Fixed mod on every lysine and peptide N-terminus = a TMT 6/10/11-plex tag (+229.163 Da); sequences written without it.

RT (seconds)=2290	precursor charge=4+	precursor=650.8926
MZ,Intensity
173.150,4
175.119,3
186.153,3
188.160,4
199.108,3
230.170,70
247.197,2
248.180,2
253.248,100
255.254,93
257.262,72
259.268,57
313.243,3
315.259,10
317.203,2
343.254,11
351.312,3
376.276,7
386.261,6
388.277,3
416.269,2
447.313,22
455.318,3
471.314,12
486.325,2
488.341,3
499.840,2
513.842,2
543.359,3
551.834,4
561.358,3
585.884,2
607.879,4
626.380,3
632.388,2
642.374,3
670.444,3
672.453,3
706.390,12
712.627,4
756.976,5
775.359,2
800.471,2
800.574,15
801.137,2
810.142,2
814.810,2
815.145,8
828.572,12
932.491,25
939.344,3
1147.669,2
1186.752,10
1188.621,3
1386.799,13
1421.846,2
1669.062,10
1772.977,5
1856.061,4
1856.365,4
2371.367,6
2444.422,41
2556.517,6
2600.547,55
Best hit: LQKPTSTPKPEGSDAK
Est. probability: 99%
Mods: only the fixed ones | Elemental formula: C104[13C]16H202N24[15N]4O34 | Error: +2.2 ppm | Cleavages seen: 9 of 15 | Taxon: Pisum sativum | Order not shown by the fragments: P4-T5, S6-T7, P8-K9, P10-E11, G12-D14
Ions assigned: 230.170 (intact tag), 315.259 (a1), 343.254 (b1), 376.276 (y1), 447.313 (y2), 471.314 (b2), 513.842 (b5^2+), 607.879 (b7^2+), 632.388 (b11^3+), 706.390 (y5), 800.574 (a3), 828.572 (b3), 932.491 (y7), 1386.799 (y9), 1669.062 (b9), 1772.977 (y13), 2600.547 (p)

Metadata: Material from Lathyrus oleraceus subsp. oleraceus was analysed. The sample: material: seed protein isolate. Cleavage enzyme: trypsin. Note that the instrument was Q Exactive.